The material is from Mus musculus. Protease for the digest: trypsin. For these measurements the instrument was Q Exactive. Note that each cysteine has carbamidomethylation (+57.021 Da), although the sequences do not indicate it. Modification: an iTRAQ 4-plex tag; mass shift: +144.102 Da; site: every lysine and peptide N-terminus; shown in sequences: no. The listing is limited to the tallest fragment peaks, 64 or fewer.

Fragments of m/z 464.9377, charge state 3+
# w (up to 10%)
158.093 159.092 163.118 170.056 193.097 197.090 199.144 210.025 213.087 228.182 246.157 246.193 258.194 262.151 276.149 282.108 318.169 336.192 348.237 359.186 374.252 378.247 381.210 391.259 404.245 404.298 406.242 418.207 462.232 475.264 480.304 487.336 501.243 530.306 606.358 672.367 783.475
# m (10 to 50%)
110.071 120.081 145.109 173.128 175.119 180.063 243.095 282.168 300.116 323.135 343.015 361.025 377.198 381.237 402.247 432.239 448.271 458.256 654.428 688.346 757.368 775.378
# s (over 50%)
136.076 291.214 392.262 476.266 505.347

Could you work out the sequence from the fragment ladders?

The precursor ion (m/z 464.9377, charge 3+) has a neutral mass of 1391.791 Da.

y ions, from the C-terminus, starting at water plus a proton (19.018):
y1 291.214: +272.196 = K(+144.10)
y2 392.262: +101.048 = T
y3 505.347: +113.085 = L/I
Subtracting the last y ion from MH+: 887.45 = an open gap

Stepping through the b ions from the N-terminus, beginning from a proton (1.007):
b1 276.149: +275.142 = M with the terminal +144.10
b2 377.198: +101.049 = T
b3 476.266: +99.068 = V
b5 688.346: +212.080 = a gap (could be D + P, in either order)
b6 775.378: +87.032 = S

Joining the ladders at b 775.378 and y 505.347: 113.08 = L/I

Together the steps give MTV(212.080 Da)SLLTK, with each open stretch written as its mass. L = Leu or Ile.

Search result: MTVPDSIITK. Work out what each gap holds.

- PD: calculated 212.080, observed 212.080
Its calculated mass is 1391.794 Da, and the precursor gives 1391.791.

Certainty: high, 99%
Ions assigned:
145.109 whole tag
213.087 int. PD
276.149 b1
291.214 y1
359.186 b2-H2O
374.252 y2-H2O
377.198 b2
392.262 y2
448.271 a3
458.256 b3-H2O
476.266 b3
487.336 y3-H2O
505.347 y3
688.346 b5
757.368 b6-H2O
775.378 b6